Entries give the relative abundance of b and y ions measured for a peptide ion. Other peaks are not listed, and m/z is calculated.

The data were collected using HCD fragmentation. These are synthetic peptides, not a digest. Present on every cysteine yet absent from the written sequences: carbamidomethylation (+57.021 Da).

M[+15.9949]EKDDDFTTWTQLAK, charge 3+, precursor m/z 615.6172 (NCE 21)
147.113 16.13 [y1]
218.150 16.13 [y2]
331.234 6.45 [y3]
373.713 22.58 [y6²⁺]
375.634 3.23 [b6²⁺]
424.237 35.47 [y7²⁺]
449.168 22.58 [b7²⁺]
459.293 16.13 [y4]
474.761 19.36 [y8²⁺]
499.692 48.39 [b8²⁺]
550.216 9.68 [b9²⁺]
560.340 74.17 [y5]
635.234 3.23 [b5]
643.256 3.23 [b10²⁺]
693.780 6.45 [b11²⁺]
746.420 100.00 [y6]
750.261 29.03 [b6]
757.809 6.45 [b12²⁺]
814.351 3.23 [b13²⁺]
847.467 83.89 [y7]
849.404 3.23 [y14²⁺]
849.869 6.45 [b14²⁺]
897.329 45.17 [b7]
948.515 25.81 [y8]
998.377 22.58 [b8]
1099.425 16.13 [b9]

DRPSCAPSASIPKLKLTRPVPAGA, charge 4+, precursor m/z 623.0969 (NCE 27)
147.076 24.00 [y2]
218.114 1.00 [y3]
272.135 4.00 [b2]
308.629 9.00 [b5²⁺]
315.166 11.00 [y4]
344.148 23.00 [b6²⁺]
392.674 8.00 [b7²⁺]
436.190 5.00 [b8²⁺]
456.220 3.00 [b4]
471.709 4.00 [b9²⁺]
511.287 1.00 [y6]
515.225 3.00 [b10²⁺]
540.338 2.00 [y16³⁺]
601.700 100.00 [y18³⁺]
616.251 32.01 [b5]
625.379 4.00 [y19³⁺]
674.427 34.01 [y13²⁺]
687.288 79.00 [b6]
725.740 18.99 [b20³⁺]
730.969 3.00 [y14²⁺]
740.084 1.00 [y22³⁺]
740.882 1.00 [b14²⁺]
758.091 1.00 [b21³⁺]
768.436 5.00 [y8]
774.485 25.00 [y15²⁺]
781.770 45.00 [b22³⁺]
800.778 25.00 [b23³⁺]
804.930 2.00 [b15²⁺]
810.004 22.00 [y16²⁺]
853.520 37.01 [y17²⁺]
871.373 2.00 [b8]
881.520 4.00 [y9]
902.046 74.02 [y18²⁺]
937.565 2.00 [y19²⁺]
942.410 1.00 [b9]
1009.615 2.00 [y10]
1029.442 2.00 [b10]
1142.526 2.00 [b11]
1347.847 2.00 [y13]

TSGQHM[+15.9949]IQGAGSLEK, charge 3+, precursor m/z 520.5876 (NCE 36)
147.113 34.01 [y1]
189.087 42.99 [b2]
256.117 3.00 [b5²⁺]
276.155 34.01 [y2]
329.634 6.00 [b6²⁺]
331.179 3.00 [y7²⁺]
374.167 1.00 [b4]
389.239 18.01 [y3]
476.271 14.00 [y4]
478.716 2.00 [b9²⁺]
511.226 10.00 [b5]
525.268 1.00 [y10²⁺]
533.293 43.99 [y5]
593.798 18.99 [y11²⁺]
604.330 18.01 [y6]
658.261 22.00 [b6]
661.352 100.00 [y7]
686.338 8.00 [y13²⁺]
729.854 9.00 [y14²⁺]
789.410 15.00 [y8]
899.404 1.00 [b8]
902.494 18.99 [y9]
1049.530 7.00 [y10]
1186.589 2.00 [y11]

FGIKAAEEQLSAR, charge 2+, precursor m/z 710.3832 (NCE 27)
175.119 7.00 [y1]
205.097 8.00 [b2]
246.156 4.00 [y2]
318.181 10.00 [b3]
333.188 10.00 [y3]
446.272 18.99 [y4]
517.313 26.00 [b5]
551.796 73.00 [y10²⁺]
574.331 11.00 [y5]
588.350 13.00 [b6]
608.338 17.00 [y11²⁺]
636.849 16.00 [y12²⁺]
703.373 21.00 [y6]
717.393 10.00 [b7]
832.416 28.00 [y7]
846.436 4.00 [b8]
903.453 66.02 [y8]
974.494 100.00 [b9]
1087.578 5.00 [b10]
1102.585 21.00 [y10]
1174.610 2.00 [b11]
1245.647 2.00 [b12]

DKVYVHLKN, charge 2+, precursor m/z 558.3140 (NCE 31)
133.061 20.00 [y1]
244.129 89.01 [b2]
261.156 47.00 [y2]
343.198 64.99 [b3]
374.240 16.00 [y3]
492.287 24.00 [b8²⁺]
500.801 24.00 [y8²⁺]
511.299 41.99 [y4]
610.367 21.00 [y5]
742.388 20.00 [b6]
773.430 100.00 [y6]
855.472 37.01 [b7]
872.499 83.98 [y7]

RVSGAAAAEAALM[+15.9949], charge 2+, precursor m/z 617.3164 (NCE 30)
166.053 100.00 [y1]
279.137 77.00 [y2]
307.174 3.00 [b7²⁺]
342.693 16.00 [b8²⁺]
343.209 3.00 [b3]
350.174 16.00 [y3]
407.214 64.99 [b9²⁺]
421.212 7.00 [y4]
442.733 62.99 [b10²⁺]
471.267 2.00 [b5]
478.251 14.00 [b11²⁺]
542.305 5.00 [b6]
550.254 2.00 [y5]
613.342 16.00 [b7]
621.291 2.00 [y6]
684.379 17.00 [b8]
813.421 36.01 [b9]
884.458 33.01 [b10]
955.496 89.01 [b11]
1068.580 45.00 [b12]

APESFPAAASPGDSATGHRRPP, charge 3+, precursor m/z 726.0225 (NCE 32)
116.071 7.00 [y1]
169.097 10.00 [b2]
298.140 9.00 [b3]
385.172 3.00 [b4]
489.765 12.00 [y9²⁺]
624.316 5.00 [y12²⁺]
667.832 7.00 [y13²⁺]
703.350 6.00 [y14²⁺]
738.869 8.00 [y15²⁺]
774.387 12.00 [y16²⁺]
822.914 100.00 [y17²⁺]
896.448 8.00 [y18²⁺]
939.964 15.00 [y19²⁺]
978.523 3.00 [y9]
1004.485 11.00 [y20²⁺]

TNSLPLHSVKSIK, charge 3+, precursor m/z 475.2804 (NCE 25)
147.113 4.00 [y1]
216.098 24.00 [b2]
303.130 5.00 [b3]
347.229 2.00 [y3]
399.745 8.00 [y7²⁺]
456.287 2.00 [y8²⁺]
475.259 8.00 [b9²⁺]
504.814 100.00 [y9²⁺]
561.356 16.00 [y10²⁺]
574.392 1.00 [y5]
604.872 81.98 [y11²⁺]
661.424 6.00 [y6]
661.893 21.00 [y12²⁺]
798.483 4.00 [y7]
1008.620 6.00 [y9]

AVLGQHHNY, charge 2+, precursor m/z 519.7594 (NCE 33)
171.113 96.00 [b2]
182.081 21.00 [y1]
284.197 6.00 [b3]
296.124 12.00 [y2]
341.218 3.00 [b4]
378.165 24.00 [y6²⁺]
429.222 14.00 [b8²⁺]
433.183 58.98 [y3]
434.707 83.01 [y7²⁺]
484.241 13.00 [y8²⁺]
570.242 40.99 [y4]
606.336 5.00 [b6]
698.300 8.00 [y5]
743.395 8.00 [b7]
755.322 96.00 [y6]
857.438 5.00 [b8]
868.406 100.00 [y7]
967.474 3.00 [y8]

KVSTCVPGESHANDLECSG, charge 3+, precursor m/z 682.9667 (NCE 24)
163.071 34.01 [y2]
323.102 26.00 [y3]
338.178 2.00 [b6²⁺]
452.145 2.00 [y4]
523.253 1.00 [b10²⁺]
576.281 5.00 [b5]
627.301 2.00 [b12²⁺]
675.349 12.00 [b6]
684.322 4.00 [b13²⁺]
686.775 1.00 [y13²⁺]
741.836 32.01 [b14²⁺]
798.378 45.00 [b15²⁺]
862.899 100.00 [b16²⁺]
942.914 45.00 [b17²⁺]
958.466 1.00 [b9]

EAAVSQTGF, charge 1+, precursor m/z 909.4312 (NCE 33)
166.086 10.00 [y1]
201.087 38.99 [b2]
223.108 14.00 [y2]
272.124 100.00 [b3]
324.155 25.00 [y3]
371.193 26.00 [b4]
452.214 8.00 [y4]
458.225 9.00 [b5]
539.246 7.00 [y5]
586.283 3.00 [b6]
687.331 6.00 [b7]

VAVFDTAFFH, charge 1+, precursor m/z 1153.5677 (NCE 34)
156.077 100.00 [y1]
171.113 26.00 [b2]
270.181 22.00 [b3]
303.145 58.01 [y2]
417.250 4.00 [b4]
450.214 29.00 [y3]
521.251 14.00 [y4]
532.277 7.00 [b5]
622.298 13.00 [y5]
633.324 7.00 [b6]
704.361 11.00 [b7]
737.325 5.00 [y6]
851.430 3.00 [b8]
884.394 4.00 [y7]
983.462 1.00 [y8]